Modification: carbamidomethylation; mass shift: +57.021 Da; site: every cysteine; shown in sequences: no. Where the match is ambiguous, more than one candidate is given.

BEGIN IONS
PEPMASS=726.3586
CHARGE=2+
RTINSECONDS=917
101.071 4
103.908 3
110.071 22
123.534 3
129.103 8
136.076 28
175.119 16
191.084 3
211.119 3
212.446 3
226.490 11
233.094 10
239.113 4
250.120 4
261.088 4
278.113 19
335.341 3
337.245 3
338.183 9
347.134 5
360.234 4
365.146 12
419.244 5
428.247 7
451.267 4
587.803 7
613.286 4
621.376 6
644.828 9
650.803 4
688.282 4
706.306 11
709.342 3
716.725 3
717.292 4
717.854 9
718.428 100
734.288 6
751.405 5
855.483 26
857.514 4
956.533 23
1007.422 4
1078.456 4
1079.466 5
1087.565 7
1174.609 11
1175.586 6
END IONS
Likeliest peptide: YNSMTHPVAIYR 0.99
Molecular formula: C65H98N18O18S
Monoisotopic mass: 1450.7027 Da
Cleavages seen: 10 of 11
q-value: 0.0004
Order taken from the database: V8-A9
Fragment matches: 175.119 [y1]; 338.183 [y2]; 451.267 [y3]; 621.376 [y5]; 718.428 [y6]; 855.483 [y7]; 428.247 [y7 2+]; 956.533 [y8]; 1087.565 [y9]; 1174.609 [y10]; 587.803 [y10 2+]; 644.828 [y11 2+]; 278.113 [b2]; 365.146 [b3]; 734.288 [b6]; 261.088 [b2-NH3]; 347.134 [b3-H2O]; 250.120 [a2]; 717.854 [precursor-NH3 2+]; 211.119 [int(TH-CO)]; 233.094 [int(MT)]; 239.113 [int(TH)]; 110.071 [imm H]; 136.076 [imm Y]

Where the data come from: Sample species: Saccharomyces cerevisiae. Conditions of this sample: strain: W303 background; material: cell extract immunoprecipitate; time: mid S-phase; extract: IgG immunoprecipitation, gel lane cut into 40 slices. Protease used: trypsin. The instrument used was Orbitrap Exploris 480.